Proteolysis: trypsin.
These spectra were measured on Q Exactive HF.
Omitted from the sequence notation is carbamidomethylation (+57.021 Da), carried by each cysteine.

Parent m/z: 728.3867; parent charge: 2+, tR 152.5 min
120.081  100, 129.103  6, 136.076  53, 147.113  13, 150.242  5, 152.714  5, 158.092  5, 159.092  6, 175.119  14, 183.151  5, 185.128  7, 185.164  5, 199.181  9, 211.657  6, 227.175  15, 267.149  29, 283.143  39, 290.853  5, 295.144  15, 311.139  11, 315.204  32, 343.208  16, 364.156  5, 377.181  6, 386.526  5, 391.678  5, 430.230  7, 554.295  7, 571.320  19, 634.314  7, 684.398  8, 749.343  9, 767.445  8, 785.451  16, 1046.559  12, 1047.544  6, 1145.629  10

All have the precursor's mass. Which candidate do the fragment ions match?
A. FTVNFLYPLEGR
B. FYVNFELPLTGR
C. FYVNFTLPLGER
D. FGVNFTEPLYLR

C, i.e. FYVNFTLPLGER. Count of matched b and y ions: 2 for A, 5 for B, 7 for C and 1 for D.

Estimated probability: 0.99
Labelled peaks: 120.08 -> imm(F), 136.08 -> imm(Y), 158.09 -> y1-NH3, 175.12 -> y1, 283.14 -> a2, 311.14 -> b2, 377.18 -> internal YVN, 554.30 -> y5-NH3, 571.32 -> y5, 684.40 -> y6, 767.45 -> y7-H2O, 785.45 -> y7, 1046.56 -> y9, 1145.63 -> y10